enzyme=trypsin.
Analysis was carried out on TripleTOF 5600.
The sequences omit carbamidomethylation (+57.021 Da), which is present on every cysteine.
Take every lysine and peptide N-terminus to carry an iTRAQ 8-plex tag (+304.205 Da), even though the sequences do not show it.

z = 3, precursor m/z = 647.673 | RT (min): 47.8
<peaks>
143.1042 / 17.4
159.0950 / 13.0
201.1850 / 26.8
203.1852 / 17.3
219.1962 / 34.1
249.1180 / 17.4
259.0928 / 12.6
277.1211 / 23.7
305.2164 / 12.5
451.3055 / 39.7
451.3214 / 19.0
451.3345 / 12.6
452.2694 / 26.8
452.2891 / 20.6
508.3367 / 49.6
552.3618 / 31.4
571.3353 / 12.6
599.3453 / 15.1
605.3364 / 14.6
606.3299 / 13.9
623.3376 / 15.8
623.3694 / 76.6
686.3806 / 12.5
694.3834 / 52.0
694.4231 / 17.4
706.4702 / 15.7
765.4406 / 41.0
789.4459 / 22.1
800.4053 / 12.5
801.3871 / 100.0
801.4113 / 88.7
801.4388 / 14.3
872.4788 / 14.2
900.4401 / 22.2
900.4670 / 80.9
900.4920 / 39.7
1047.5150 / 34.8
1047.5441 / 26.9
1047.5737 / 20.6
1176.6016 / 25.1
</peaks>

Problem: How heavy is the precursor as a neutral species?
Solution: A neutral mass of 1939.997 Da follows from (m/z − 1.00728) × 3.

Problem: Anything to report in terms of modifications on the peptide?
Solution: Yes. To be listed: deamidation on N10.

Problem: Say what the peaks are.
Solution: y1 (451.32), b1 (452.29), y2 (508.34), b2 (599.35), y3-NH3 (606.33), y3 (623.37), b3 (686.38), y5 (765.44), b4 (801.41), a5 (872.48), b5 (900.47), b6 (1047.54), b7 (1176.60)

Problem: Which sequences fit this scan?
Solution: FFSDVFEAAN(+0.98)GK, high

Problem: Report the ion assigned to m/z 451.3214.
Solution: The ion observed at m/z 451.3214 is y1. It represents the last residue (K), charge 1+.

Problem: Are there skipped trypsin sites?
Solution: Missed sites: 0.